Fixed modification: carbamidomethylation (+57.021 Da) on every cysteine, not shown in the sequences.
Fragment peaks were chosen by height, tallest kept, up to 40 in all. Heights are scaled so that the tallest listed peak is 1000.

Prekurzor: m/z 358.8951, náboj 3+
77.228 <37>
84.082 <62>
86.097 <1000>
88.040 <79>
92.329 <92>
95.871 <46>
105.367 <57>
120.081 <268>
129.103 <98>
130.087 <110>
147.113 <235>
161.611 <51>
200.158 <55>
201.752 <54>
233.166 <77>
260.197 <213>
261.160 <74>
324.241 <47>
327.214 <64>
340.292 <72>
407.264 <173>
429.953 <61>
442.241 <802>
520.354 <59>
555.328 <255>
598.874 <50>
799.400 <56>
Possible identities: {"RGLDLLFLK": "confident"}
Modifications: none | Calculated mass: 1073.6597 Da | Mass error: +3.5 ppm | Explained intensity: 84% | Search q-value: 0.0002 | Observed mass: 1073.663 Da | Residues whose order the peaks leave open: R1-L3
Labelled peaks: 84.08: imm(K-NH3); 86.10: imm(L/I); 88.04: imm(D); 120.08: imm(F); 129.10: y(1)-H2O; 130.09: y(1)-NH3; 147.11: y(1); 233.17: LF-CO internal; 260.20: y(2); 261.16: LF internal; 327.21: b(3); 407.26: y(3); 442.24: b(4); 520.35: y(4); 555.33: b(5)

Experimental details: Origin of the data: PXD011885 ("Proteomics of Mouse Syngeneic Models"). Species sampled: Mus musculus. Lysis in 100 mM sodium carbonate; 20,000 g pellet as membrane fraction solubilised in RIPA; FASP digestion with trypsin/LysC; nano-LC C18 EASY-Spray column on Q Exactive, label-free (LFQ). Sample conditions: strain: RENCA; tumor type: renal cancer; extract: membrane-enriched fraction. The peptides result from digestion with trypsin. Acquisition: HCD on Q Exactive.